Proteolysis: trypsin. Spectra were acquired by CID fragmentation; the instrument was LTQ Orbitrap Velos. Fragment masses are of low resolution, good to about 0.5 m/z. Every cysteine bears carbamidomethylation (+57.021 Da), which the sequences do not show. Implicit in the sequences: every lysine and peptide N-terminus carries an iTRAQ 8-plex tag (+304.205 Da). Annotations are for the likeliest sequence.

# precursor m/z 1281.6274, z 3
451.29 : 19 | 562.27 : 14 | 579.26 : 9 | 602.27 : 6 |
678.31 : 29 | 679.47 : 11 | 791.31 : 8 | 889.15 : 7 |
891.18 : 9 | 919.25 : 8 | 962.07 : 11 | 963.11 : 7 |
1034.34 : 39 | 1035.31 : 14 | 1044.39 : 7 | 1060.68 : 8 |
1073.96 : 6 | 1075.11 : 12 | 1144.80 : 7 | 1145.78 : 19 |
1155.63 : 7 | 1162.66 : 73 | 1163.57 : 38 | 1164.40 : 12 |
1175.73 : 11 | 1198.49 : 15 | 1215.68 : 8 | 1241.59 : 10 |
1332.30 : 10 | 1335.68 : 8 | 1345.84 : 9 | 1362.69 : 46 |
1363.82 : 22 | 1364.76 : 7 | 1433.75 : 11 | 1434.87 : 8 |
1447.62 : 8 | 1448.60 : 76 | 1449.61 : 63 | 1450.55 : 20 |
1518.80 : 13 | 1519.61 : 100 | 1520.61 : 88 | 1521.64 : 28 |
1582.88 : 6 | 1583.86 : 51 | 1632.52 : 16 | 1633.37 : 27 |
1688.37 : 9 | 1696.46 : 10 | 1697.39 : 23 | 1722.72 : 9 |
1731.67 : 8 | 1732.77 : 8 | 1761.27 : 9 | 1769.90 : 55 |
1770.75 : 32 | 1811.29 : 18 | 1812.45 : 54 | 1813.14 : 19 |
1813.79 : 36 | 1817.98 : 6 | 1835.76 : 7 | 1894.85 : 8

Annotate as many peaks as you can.
y1	451.29
y2-NH3	562.27
y2	579.26
y3	678.31
y3 13C	679.47
y7	1162.66
y7 13C	1163.57
y18++	1198.49
b20-H2O++	1332.30
b8	1335.68
y9	1362.69
y9 13C	1363.82
y10	1433.75
y10 13C	1434.87
b9	1448.60
b9 13C	1449.61
b10	1519.61
b10 13C	1520.61
b25++	1632.52
y26++	1688.37
y12	1722.72
b12	1731.67
b12 13C	1732.77
y13-H2O	1817.98
b13	1894.85

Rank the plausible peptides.
#1 YM(ox)NCGQTCIAPDYILCEASLQDQIVQK (prob. 0.99)

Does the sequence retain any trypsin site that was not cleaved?
Count: 0.

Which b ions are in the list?
b8, b9, b10, b12, b13 and b25.